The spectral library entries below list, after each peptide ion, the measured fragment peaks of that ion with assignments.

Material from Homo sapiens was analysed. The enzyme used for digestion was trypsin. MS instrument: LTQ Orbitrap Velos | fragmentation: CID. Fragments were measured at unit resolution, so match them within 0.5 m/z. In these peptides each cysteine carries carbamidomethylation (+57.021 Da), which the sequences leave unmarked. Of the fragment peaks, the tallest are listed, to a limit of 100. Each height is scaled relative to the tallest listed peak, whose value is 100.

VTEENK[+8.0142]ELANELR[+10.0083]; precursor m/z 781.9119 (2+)
[298.2, 20] (y2) | [330.2, 8] (b3) | [345.2, 5] | [346.2, 6]
[379.3, 5] | [417.2, 6] | [427.3, 7] (y3) | [441.2, 5] (b4-H2O)
[464.1, 5] | [540.1, 5] | [541.2, 26] (y4) | [542.2, 7] (y4 iso1)
[552.7, 15] (y9^2) | [555.3, 6] (b5-H2O) | [556.2, 5] | [573.2, 7] (b5)
[599.2, 5] | [603.2, 7] | [608.4, 15] | [609.3, 9]
[612.3, 57] (y5) | [613.3, 24] (y5 iso1) | [617.4, 9] (y10^2) | [623.2, 7]
[624.4, 5] | [649.3, 8] | [655.5, 6] | [663.8, 5]
[664.6, 9] | [667.2, 69] | [668.2, 16] | [673.0, 26]
[674.0, 5] | [678.8, 6] | [681.7, 10] (y11^2) | [682.4, 9]
[683.4, 5] | [692.2, 8] (b6-NH3) | [693.2, 6] | [703.5, 6]
[712.2, 5] | [715.1, 9] | [715.8, 7] | [720.1, 6]
[723.6, 22] | [724.5, 22] | [725.3, 100] (y6) | [726.4, 29] (y6 iso1)
[727.4, 11] | [728.5, 8] | [729.5, 24] | [730.4, 6]
[732.6, 68] (y12^2) | [733.3, 18] | [734.0, 14] | [737.4, 22]
[738.3, 10] | [739.3, 8] | [740.4, 10] | [741.3, 7]
[744.0, 7] | [746.4, 15] | [747.2, 22] | [748.3, 5]
[750.2, 6] | [752.1, 9] | [754.0, 5] | [755.5, 8]
[820.3, 12] (b7-H2O) | [821.3, 8] (b7-H2O iso1) | [822.3, 7] | [836.4, 13] (y7-H2O)
[837.4, 6] | [838.3, 14] (b7) | [839.3, 6] (b7 iso1) | [853.8, 6]
[854.4, 100] (y7) | [855.4, 39] (y7 iso1) | [856.4, 12] | [918.5, 6]
[923.3, 6] | [933.4, 5] (b8-H2O) | [935.3, 5] | [951.4, 8] (b8)
[990.4, 36] (y8) | [991.4, 15] (y8 iso1) | [998.9, 6] | [1005.4, 10] (b9-NH3)
[1015.6, 5] | [1022.5, 6] (b9) | [1087.5, 5] (y9-NH3) | [1104.5, 37] (y9)
[1105.5, 20] (y9 iso1) | [1106.4, 6] | [1216.6, 8] (y10-NH3) | [1217.5, 7] (y10-NH3 iso1)
[1233.5, 9] (y10) | [1265.6, 8] (b11) | [1344.5, 6] (y11-H2O) | [1363.7, 7]
Estimated confidence: near certain

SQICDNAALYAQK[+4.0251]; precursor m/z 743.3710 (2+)
[329.3, 4] (b3) | [350.3, 9] (y3) | [464.4, 5] | [482.2, 4]
[512.3, 4] | [513.2, 21] (y4) | [514.2, 7] (y4 iso1) | [541.3, 4]
[578.2, 4] | [594.9, 12] | [596.2, 5] | [597.2, 6]
[604.3, 4] (b5) | [620.2, 8] | [620.9, 5] | [622.1, 5]
[623.9, 5] | [625.6, 5] | [626.4, 15] (y5) | [627.4, 6] (y5 iso1)
[628.3, 4] | [630.4, 4] | [635.6, 12] (y11^2) | [636.3, 4]
[642.7, 7] | [649.5, 5] | [654.3, 4] | [665.3, 6]
[667.0, 5] | [671.3, 6] | [673.2, 5] | [675.2, 4]
[677.0, 5] | [678.3, 5] | [681.7, 8] | [683.3, 4]
[684.4, 4] | [685.3, 4] | [689.0, 5] | [690.6, 20]
[691.5, 11] | [696.3, 9] | [697.4, 20] (y6) | [698.4, 10] (y6 iso1)
[701.4, 6] | [704.0, 4] | [708.0, 100] | [708.7, 18]
[709.6, 4] | [711.2, 9] | [712.1, 6] | [715.5, 5]
[716.6, 5] | [768.4, 5] (y7) | [769.5, 5] | [772.3, 7] (b7-NH3)
[773.3, 6] | [774.4, 14] | [775.5, 5] | [776.5, 4]
[789.4, 4] (b7) | [797.5, 4] | [798.4, 4] | [807.2, 5]
[808.4, 4] | [826.2, 5] | [831.3, 5] | [843.1, 5]
[865.6, 4] | [873.4, 8] | [874.5, 7] | [879.5, 4]
[882.5, 11] (y8) | [888.6, 4] | [889.4, 5] | [908.0, 4]
[909.4, 4] | [921.5, 4] | [926.3, 4] | [945.2, 4]
[947.1, 4] | [955.5, 6] | [956.6, 12] | [973.4, 6] (b9)
[986.5, 6] | [987.4, 5] | [996.5, 5] | [997.4, 15] (y9)
[998.4, 12] (y9 iso1) | [1064.6, 5] | [1115.5, 5] | [1136.5, 5] (b10)
[1137.5, 5] | [1157.4, 21] (y10) | [1158.4, 18] (y10 iso1) | [1193.7, 5]
[1207.8, 4] | [1239.6, 6] | [1270.5, 16] (y11) | [1271.6, 15] (y11 iso1)
Estimated confidence: near certain

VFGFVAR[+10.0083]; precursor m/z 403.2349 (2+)
[120.1, 6] (imm F) | [144.1, 3] | [170.0, 6] | [187.0, 4]
[219.1, 31] (a2) | [220.1, 3] | [247.1, 20] (b2) | [248.2, 3]
[256.2, 2] | [271.2, 3] | [272.2, 1] | [275.0, 2]
[285.2, 2] | [294.4, 2] | [300.4, 2] | [301.2, 1]
[304.2, 4] (b3) | [313.2, 3] | [327.4, 1] | [329.2, 1]
[330.1, 1] | [331.2, 1] | [337.5, 1] | [339.3, 3]
[343.2, 2] | [344.3, 2] | [353.6, 5] | [354.3, 5]
[355.3, 7] (y3) | [356.3, 2] (y3 iso1) | [357.3, 3] | [358.4, 3]
[359.3, 1] | [362.3, 2] | [366.7, 1] | [367.4, 2]
[368.4, 3] | [370.3, 2] | [371.2, 1] | [372.1, 1]
[373.0, 1] | [374.2, 2] | [375.3, 2] | [377.6, 1]
[422.3, 1] | [423.2, 2] (a4) | [436.4, 2] | [451.2, 2] (b4)
[501.4, 2] | [502.3, 5] (y4) | [504.2, 7] | [505.3, 3]
[517.9, 1] | [521.3, 4] | [522.3, 2] | [523.3, 18]
[524.3, 4] | [531.8, 5] | [557.3, 1] | [558.3, 12]
[559.3, 100] (y5) | [560.2, 18] (y5 iso1) | [588.9, 1] | [619.3, 10]
[620.4, 3] | [690.4, 1] | [705.3, 1] | [706.3, 9] (y6)
[707.3, 2] (y6 iso1)
Estimated confidence: near certain